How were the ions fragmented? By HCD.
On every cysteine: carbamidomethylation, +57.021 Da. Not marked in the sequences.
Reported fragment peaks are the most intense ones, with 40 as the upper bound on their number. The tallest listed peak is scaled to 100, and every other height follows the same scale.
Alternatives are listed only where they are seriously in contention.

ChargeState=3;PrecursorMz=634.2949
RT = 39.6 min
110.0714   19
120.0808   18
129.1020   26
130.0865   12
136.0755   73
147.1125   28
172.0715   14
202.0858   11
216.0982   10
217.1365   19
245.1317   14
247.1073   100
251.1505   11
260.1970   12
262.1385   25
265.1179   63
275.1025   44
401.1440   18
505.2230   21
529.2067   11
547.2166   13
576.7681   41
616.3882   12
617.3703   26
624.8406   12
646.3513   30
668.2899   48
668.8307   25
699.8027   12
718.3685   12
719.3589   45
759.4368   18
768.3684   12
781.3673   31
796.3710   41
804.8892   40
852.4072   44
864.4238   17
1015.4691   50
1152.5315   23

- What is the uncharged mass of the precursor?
  1899.863 Da, which is the difference m/z − 1.00728 multiplied by 3.

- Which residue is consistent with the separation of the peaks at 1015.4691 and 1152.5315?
  Taking the difference yields 137.0624, in agreement with histidine (H), residue mass 137.0589.

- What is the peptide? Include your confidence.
  EYGNTALHYAIYNEDK
Probability correct: 0.99

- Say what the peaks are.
  110.07 (imm. H), 129.10 (y1-H2O), 130.09 (y1-NH3), 136.08 (imm. Y), 147.11 (y1), 172.07 (internal GN), 216.10 (internal NT), 251.15 (internal LH), 262.14 (y2), 265.12 (a2), 275.10 (b2-H2O), 505.22 (y4), 547.22 (b5-H2O), 576.77 (y9++), 668.29 (y5), 668.83 (y11++), 719.36 (y12++), 781.37 (y6), 796.37 (y14-NH3++), 804.89 (y14++), 852.41 (y7), 1015.47 (y8), 1152.53 (y9)

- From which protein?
  POTE ankyrin domain family member B2 (POTEB2, H3BUK9), residues 200 to 215; it is shared, with other genes numbering 6.